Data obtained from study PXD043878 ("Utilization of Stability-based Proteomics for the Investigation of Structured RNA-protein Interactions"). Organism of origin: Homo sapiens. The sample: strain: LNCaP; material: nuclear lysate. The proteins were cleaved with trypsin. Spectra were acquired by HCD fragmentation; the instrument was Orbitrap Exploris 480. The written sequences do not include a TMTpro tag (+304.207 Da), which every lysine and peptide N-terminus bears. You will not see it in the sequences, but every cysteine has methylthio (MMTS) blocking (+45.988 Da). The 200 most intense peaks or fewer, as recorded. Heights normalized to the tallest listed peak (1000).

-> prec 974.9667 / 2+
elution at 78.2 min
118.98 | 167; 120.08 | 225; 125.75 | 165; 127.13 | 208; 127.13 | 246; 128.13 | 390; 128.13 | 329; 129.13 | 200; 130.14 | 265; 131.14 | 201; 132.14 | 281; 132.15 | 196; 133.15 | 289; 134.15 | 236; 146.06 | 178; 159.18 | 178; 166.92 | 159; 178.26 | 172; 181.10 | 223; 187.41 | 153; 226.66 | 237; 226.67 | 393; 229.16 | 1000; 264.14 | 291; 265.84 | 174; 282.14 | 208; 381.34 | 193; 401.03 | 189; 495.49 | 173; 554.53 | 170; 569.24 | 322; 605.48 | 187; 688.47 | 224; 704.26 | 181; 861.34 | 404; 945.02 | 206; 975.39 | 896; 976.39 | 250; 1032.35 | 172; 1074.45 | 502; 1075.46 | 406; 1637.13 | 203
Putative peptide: CDYENVPTTVFTPL
Assignment confidence: 85%
Other contenders: something unlisted [15%]
PTMs: only the fixed ones
Formula: C81[13C]7H134N16[15N]2O27S2
Precursor mass error: -4.8 ppm
Share of listed intensity explained: 50%
Bond coverage: 4 of 13
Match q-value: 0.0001
Protein: Thioredoxin reductase 1, cytoplasmic (TXNRD1, Q16881)
Protein positions: 515-528
Organism: Homo sapiens
Measured neutral mass: 1947.919 Da
Specificity: one end was not made by the enzyme
Assignments:
229.16 y2
1074.45 b6
1075.46 b6 iso1
861.34 b4
128.13 reporter ion
128.13 reporter ion
569.24 b2
133.15 reporter ion
132.14 reporter ion
130.14 reporter ion
127.13 reporter ion
134.15 reporter ion
120.08 Imm-F
127.13 reporter ion
131.14 reporter ion
129.13 reporter ion
132.15 reporter ion